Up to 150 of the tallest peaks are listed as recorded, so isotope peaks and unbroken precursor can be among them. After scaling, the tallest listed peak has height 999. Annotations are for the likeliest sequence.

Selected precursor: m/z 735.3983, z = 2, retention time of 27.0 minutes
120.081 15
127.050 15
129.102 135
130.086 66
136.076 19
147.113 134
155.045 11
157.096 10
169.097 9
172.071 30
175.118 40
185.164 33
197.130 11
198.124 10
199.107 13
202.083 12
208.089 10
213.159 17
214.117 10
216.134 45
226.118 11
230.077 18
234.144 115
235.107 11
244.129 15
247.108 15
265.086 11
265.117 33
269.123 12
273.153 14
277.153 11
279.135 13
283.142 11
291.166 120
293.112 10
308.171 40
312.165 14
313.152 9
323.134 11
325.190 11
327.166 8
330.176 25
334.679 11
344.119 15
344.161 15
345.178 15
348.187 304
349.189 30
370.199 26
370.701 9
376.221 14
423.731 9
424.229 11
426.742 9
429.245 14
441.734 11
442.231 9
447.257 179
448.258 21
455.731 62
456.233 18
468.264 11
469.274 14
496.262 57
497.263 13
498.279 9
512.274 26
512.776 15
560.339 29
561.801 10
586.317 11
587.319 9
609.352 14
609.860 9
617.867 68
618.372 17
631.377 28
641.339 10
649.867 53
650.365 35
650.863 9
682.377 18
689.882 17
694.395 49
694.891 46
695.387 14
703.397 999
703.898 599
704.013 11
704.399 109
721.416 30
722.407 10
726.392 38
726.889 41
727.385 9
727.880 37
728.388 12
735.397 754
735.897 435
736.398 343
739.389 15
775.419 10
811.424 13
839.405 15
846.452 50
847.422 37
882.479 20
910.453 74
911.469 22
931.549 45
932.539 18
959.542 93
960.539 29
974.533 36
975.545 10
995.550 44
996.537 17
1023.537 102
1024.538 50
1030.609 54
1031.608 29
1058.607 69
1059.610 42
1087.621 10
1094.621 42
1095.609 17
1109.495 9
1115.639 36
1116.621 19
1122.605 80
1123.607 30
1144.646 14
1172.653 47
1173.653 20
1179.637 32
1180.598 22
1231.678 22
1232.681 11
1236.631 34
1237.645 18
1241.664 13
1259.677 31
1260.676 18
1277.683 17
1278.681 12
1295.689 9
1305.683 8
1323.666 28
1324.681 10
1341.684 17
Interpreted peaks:
- y1 +K, 147.113
- y2 +S, 234.144
- y3 +G, 291.166
- y4 +G, 348.187
- y5 +V, 447.257
- y6 +I, 560.339
- y7 +A, 631.377
- y10 +PM(ox)V, 974.533
- y13++ +PAR, 649.867
- b2 +GN, 172.071
- b3 +P, 269.123
- b5 +AR, 496.262
- b9, 910.453
- b9++, 455.731
- b10 +I, 1023.537
- b10++, 512.274
- b11 +V, 1122.605
- b11++, 561.801
- b12 +G, 1179.637
- y1-H2O, 129.102
- y1-NH3, 130.086
- y2-H2O, 216.134
- y3-H2O, 273.153
- y4-H2O, 330.176
- y5-H2O, 429.245
- y13-CH4SO++, 617.867
- b2-NH3, 155.045
- b4-NH3, 323.134
- b8-CH4SO, 775.419
- b9-CH4SO, 846.452
- b10-CH4SO, 959.542
- b11-CH4SO, 1058.607
- b13-CH4SO, 1172.653
- b14-CH4SO, 1259.677
- a5, 468.264
- a10, 995.550
- precursor-CH4SO++, 703.397
- precursor-H2O++, 726.392
- precursor-NH3++, 726.889
- precursor++, 735.397
- internal-GGS, 202.083
- internal-VGG, 214.117
- internal-NPA, 283.142
- internal-PM(ox)V, 344.161
- y4 13C, 349.189
- y5 13C, 448.258
- b9++ 13C, 456.233
- b5 13C, 497.263
- b10++ 13C, 512.776
- y13-CH4SO++ 13C, 618.372
- y13++ 13C, 650.365
- y13++ 13C2, 650.863
- precursor-CH4SO++ 13C, 703.898
- precursor-CH4SO++ 13C2, 704.399
- precursor-NH3++ 13C, 727.385
- precursor++ 13C, 735.897
- precursor++ 13C2, 736.398
- b10-CH4SO 13C, 960.539
- b10 13C, 1024.538
- b11-CH4SO 13C, 1059.610
- b11 13C, 1123.607
- b13-CH4SO 13C, 1173.653
- b14-CH4SO 13C, 1260.676
Proposed peptide: GNPARPM(ox)VAIVGGSK - very high, 98%
Mods: oxidation on M7
Molecular formula: C62H108N20O19S
Backbone bonds with an ion: 10 of 14
Measured neutral mass: 1468.782 Da
Order taken from the database: G1-N2, A4-R5, P6-V8

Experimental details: The peptides result from digestion with trypsin. MS2 spectra: HCD, acquired on Q Exactive.